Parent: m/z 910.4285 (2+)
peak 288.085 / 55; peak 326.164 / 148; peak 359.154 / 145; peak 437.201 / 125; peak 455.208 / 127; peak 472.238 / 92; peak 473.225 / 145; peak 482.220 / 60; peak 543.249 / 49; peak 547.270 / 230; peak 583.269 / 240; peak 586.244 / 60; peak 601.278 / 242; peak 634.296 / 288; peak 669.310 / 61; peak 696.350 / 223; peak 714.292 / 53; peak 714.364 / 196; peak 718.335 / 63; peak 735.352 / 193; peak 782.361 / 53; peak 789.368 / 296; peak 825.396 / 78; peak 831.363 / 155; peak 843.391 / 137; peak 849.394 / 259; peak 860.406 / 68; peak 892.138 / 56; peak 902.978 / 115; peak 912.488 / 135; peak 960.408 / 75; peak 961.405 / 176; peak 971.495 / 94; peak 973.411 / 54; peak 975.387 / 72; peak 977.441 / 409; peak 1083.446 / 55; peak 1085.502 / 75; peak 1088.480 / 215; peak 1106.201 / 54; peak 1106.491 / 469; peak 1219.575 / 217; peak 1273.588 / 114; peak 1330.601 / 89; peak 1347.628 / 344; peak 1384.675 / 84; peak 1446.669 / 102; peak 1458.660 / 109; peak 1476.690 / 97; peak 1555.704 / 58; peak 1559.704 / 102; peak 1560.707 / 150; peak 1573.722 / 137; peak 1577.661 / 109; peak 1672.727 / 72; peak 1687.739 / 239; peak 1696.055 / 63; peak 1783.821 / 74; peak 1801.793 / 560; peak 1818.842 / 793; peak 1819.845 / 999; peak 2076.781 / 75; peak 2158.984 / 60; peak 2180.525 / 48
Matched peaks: 547.270 y5 | 634.296 y6 +S | 735.352 y7 +T | 849.394 y8 +N | 977.441 y9 +Q | 1106.491 y10 +E | 1219.575 y11 +L | 1347.628 y12 +Q | 1476.690 y13 +E | 789.368 y14^2+ +T | 473.225 b4 | 601.278 b5 +Q | 714.364 b6 +L | 1085.502 b9 +EQN | 1273.588 b11 +TS | 1573.722 b14 +KGD | 718.335 y7-NH3 | 960.408 y9-NH3 | 1088.480 y10-H2O | 1330.601 y12-NH3 | 1458.660 y13-H2O | 1559.704 y14-H2O | 1560.707 y14-NH3 | 455.208 b4-H2O | 583.269 b5-H2O | 696.350 b6-H2O | 825.396 b7-H2O | 1384.675 b12-NH3 | 1555.704 b14-H2O | 1819.845 precursor | 359.154 TEQ internal | 472.238 ITEQ internal
Ranking:
#1 EITEQLEQNTSKGDDL | 0.99
Precursor mass error: -3.2 ppm
Matched intensity: 62%
Bonds covered: 11 of 15
Protein: Protein OSCP1 (Oscp1, Q8BHW2)
Position in protein: 357-372
Species: Mus musculus
Measured neutral mass: 1818.842 Da
Residues whose order the peaks leave open: E1-I2, K12-D14, D15-L16

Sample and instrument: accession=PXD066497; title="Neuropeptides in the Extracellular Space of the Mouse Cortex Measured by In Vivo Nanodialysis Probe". The biological source of the sample is Mus musculus. Dialysate: collected in capillaries, C18 ZipTip cleanup. Tissue: three-step extraction (water, acidified acetone, 0.25% formic acid). nanoElute C18 column (75 µm x 150 mm), 0.1% formic acid/acetonitrile gradient, timsTOF Pro, DDA-PASEF or PRM-PASEF. Undigested sample; no protease applied. Measurements were performed with timsTOF Pro as the instrument.